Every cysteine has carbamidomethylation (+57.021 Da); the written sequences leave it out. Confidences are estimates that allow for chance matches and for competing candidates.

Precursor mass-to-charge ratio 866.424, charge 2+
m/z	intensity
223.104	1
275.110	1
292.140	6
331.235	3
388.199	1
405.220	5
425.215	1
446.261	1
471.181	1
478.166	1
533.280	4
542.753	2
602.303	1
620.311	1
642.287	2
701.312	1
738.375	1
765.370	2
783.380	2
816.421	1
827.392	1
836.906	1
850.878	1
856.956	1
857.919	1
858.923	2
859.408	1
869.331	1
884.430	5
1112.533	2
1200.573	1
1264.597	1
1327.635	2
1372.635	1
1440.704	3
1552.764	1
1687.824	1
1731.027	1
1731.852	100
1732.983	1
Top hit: (+26)-HQIQSYTCEIDALK - 90%
Cleavages seen: 8 of 13 | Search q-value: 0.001 | Species: Homo sapiens | Precursor neutral mass: 1730.833 Da | Residues whose order the peaks leave open: H1-Q2, C8-I10, A12-K14
Ion assignments: 331.235 is y3 +ALK, 446.261 is y4 +D, 1112.533 is y9, 1327.635 is y11 +QS, 1440.704 is y12 +I, 292.140 is b2 +(+26)-HQ, 405.220 is b3 +I, 533.280 is b4 +Q, 620.311 is b5 +S, 783.380 is b6 +Y, 884.430 is b7 +T, 701.312 is b11^2, 275.110 is b2-17, 388.199 is b3-17, 602.303 is b5-18, 765.370 is b6-18, 857.919 is precursor-17^2

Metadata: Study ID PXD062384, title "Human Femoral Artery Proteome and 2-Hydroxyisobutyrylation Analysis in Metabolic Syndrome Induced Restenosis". Species: Homo sapiens. Digest: trypsin. MS/MS acquired on timsTOF Pro. Fragments with a clear isotope pattern were recalculated as singly charged ions.